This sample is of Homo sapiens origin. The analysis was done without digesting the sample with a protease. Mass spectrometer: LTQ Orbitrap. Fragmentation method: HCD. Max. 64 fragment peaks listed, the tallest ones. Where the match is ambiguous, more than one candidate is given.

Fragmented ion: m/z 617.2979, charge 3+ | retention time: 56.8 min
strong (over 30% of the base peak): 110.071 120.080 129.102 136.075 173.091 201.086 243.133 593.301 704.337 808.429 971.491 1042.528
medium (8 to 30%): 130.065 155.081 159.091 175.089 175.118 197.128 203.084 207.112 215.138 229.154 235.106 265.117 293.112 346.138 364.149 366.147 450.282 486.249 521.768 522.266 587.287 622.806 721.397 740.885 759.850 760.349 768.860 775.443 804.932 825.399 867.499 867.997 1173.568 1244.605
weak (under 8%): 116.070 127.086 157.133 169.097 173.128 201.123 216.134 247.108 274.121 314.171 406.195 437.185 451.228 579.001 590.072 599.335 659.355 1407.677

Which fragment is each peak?
175.118 [y1 +R], 451.228 [y3 +FE], 522.266 [y4 +A], 593.301 [y5 +A], 721.397 [y6 +K], 808.429 [y7 +S], 971.491 [y8 +Y], 486.249 [y8++], 1042.528 [y9 +A], 521.768 [y9++], 1173.568 [y10 +M], 587.287 [y10++], 1244.605 [y11 +A], 622.806 [y11++], 1407.677 [y12 +Y], 704.337 [y12++], 768.860 [y13++ +E], 825.399 [y14++ +I], 201.086 [b2 +AE], 314.171 [b3 +I], 759.850 [y13-H2O++], 760.349 [y13-NH3++], 173.091 [a2], 175.089 [int(AM-CO)], 203.084 [int(AM)], 207.112 [int(YA-CO)], 215.138 [int(EI-CO)], 216.134 [int(SK)], 235.106 [int(YA)], 243.133 [int(EI)], 265.117 [int(EY-CO)], 274.121 [int(AMA)], 293.112 [int(EY)], 346.138 [int(EYA-H2O)], 364.149 [int(EYA)], 366.147 [int(YAM)], 406.195 [int(IEY)], 437.185 [int(YAMA)], 120.080 [imm F], 136.075 [imm Y]

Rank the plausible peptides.
AEIEYAMAYSKAAFER
Probability correct: 0.99
Close rivals: none close

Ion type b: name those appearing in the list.
b2 and b3.

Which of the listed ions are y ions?
y1, y3, y4, y5, y6, y7, y8, y9, y10, y11, y12, y13 and y14.

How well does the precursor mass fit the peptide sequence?
The calculated m/z equals 617.2978; accordingly, the error equals +0.1 ppm.